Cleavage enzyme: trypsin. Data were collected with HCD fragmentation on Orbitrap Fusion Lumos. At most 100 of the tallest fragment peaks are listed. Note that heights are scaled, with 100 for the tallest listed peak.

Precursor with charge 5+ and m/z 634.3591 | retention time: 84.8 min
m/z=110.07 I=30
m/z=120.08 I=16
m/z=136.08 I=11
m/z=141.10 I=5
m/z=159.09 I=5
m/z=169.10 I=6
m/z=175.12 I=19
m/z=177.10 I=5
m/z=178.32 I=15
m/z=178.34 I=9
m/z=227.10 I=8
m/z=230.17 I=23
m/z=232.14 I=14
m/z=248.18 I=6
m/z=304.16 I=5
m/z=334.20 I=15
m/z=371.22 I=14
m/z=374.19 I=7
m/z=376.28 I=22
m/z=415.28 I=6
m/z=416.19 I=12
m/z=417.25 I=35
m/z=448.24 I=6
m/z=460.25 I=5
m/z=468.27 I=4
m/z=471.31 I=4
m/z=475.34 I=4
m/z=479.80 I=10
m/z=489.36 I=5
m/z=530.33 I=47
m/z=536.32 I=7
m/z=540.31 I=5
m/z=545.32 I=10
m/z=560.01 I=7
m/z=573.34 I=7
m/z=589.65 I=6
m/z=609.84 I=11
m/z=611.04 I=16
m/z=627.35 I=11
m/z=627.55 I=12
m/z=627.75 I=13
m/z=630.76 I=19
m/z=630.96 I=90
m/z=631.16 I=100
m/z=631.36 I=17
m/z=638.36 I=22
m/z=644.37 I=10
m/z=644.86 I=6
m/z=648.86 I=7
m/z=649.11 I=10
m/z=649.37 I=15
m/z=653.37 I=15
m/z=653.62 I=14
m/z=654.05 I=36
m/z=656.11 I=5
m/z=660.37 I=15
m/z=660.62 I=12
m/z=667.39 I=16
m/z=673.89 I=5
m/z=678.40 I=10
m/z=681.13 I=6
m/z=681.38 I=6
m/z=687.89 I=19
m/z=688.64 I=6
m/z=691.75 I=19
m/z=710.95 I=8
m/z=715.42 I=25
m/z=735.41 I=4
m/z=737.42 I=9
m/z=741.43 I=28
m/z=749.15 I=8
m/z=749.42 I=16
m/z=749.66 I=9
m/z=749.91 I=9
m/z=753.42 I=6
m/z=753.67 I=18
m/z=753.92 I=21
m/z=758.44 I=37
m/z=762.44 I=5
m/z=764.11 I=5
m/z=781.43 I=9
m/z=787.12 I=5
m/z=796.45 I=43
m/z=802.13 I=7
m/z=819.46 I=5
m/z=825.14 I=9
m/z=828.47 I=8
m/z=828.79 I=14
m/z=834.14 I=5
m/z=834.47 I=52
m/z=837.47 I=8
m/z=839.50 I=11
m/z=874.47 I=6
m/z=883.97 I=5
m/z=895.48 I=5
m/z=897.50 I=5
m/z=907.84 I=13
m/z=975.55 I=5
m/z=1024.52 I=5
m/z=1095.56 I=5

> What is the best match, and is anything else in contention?
[TMT6plex]-LK[TMT6plex]EEMEGVVK[TMT6plex]ELAENNHILER [confident, 99%]

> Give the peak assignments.
imm H (110.07) | y1 (175.12) | whole tag (230.17) | y2 (304.16) | y5^2 (334.20) | b3^2 (415.28) | y3 (417.25) | y7^2 (448.24) | b4^2 (479.80) | y4 (530.33) | b5-H2O^2 (536.32) | b5^2 (545.32) | b6^2 (609.84) | b10^3 (611.04) | precursor-H2O^5 (630.76) | precursor-NH3^5 (630.96) | precursor-NH3^5 iso1 (631.16) | precursor-NH3^5 iso2 (631.36) | b7^2 (638.36) | b11^3 (654.05) | y5 (667.39) | b8^2 (687.89) | b12^3 (691.75) | b13^3 (715.42) | b9^2 (737.42) | b14^3 (758.44) | y6 (781.43) | b15^3 (796.45) | b16^3 (834.47) | y7 (895.48) | y13^2 (897.50) | y15^2 (975.55) | y8 (1024.52) | y9 (1095.56)

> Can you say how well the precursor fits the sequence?
Using the theoretical m/z of 634.3599, one obtains an error of -1.2 ppm.

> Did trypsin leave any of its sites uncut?
2, after K2 and K10.

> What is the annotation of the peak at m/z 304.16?
The ion y2 accounts for m/z 304.16: the last 2 residues (ER), charge 1+.